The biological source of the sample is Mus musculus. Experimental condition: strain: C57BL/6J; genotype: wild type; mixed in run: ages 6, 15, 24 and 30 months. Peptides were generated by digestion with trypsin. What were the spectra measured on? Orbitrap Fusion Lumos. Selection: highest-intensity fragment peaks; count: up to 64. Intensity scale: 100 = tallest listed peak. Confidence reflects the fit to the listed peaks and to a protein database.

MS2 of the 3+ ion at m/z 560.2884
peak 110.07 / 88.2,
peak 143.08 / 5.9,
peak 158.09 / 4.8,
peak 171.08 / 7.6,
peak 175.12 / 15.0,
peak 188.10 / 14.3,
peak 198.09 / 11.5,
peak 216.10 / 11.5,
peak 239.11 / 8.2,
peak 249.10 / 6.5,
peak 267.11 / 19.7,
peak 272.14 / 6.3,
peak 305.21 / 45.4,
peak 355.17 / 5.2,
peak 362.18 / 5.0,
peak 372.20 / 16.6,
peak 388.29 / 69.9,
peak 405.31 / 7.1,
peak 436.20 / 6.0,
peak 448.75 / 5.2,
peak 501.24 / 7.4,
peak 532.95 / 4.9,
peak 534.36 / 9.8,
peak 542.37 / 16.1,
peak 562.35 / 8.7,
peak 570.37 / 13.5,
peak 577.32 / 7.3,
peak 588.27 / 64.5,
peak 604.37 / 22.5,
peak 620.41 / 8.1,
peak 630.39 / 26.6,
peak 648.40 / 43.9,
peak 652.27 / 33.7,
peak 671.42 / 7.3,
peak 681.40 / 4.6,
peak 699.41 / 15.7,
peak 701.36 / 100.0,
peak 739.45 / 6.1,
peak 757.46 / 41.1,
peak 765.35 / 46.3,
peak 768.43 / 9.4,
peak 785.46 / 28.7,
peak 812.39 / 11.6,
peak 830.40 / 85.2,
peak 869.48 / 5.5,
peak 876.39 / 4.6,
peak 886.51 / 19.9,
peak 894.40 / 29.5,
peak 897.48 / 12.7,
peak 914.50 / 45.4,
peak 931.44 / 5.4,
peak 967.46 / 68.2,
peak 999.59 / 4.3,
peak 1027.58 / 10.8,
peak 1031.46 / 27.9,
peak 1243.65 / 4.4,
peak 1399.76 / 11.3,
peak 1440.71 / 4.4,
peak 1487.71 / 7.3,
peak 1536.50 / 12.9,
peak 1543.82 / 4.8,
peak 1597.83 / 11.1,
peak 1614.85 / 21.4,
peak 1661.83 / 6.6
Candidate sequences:
- NTK(tmtpro)HEISEM(ox)NR, confident, 99%
Mods: a TMTpro tag on K3 and oxidation on M9
Elemental formula: C62[13C]7H116N20[15N]2O24S
Theoretical neutral mass: 1677.8429 Da
Share of listed intensity explained: 76%
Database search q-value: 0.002
Fragment assignments: 701.36 [y6-CH4SO], 110.07 [imm(H)], 830.40 [y7-CH4SO], 967.46 [y8-CH4SO], 588.27 [y5-CH4SO], 765.35 [y6], 914.50 [b5], 305.21 [whole tag], 648.40 [b3], 757.46 [a4], 652.27 [y5], 894.40 [y7], 785.46 [b4], 1031.46 [y8], 630.39 [b3-H2O], 886.51 [a5], 372.20 [y3-CH4SO], 699.41 [int. K(tmtpro)HE], 175.12 [y1], 188.10 [a2], 897.48 [b5-NH3], 198.09 [b2-H2O], 216.10 [b2], 1399.76 [y9-CH4SO], 1027.58 [b6], 768.43 [b4-NH3], 620.41 [a3], 501.24 [y4-CH4SO], 1487.71 [b10-NH3], 671.42 [int. TK(tmtpro)H], 272.14 [y2-NH3], 436.20 [y3], 448.75 [b5-H2O 2+], 158.09 [y1-NH3], 681.40 [int. K(tmtpro)HE-H2O], 876.39 [y7-H2O], 1243.65 [b8], 999.59 [a6]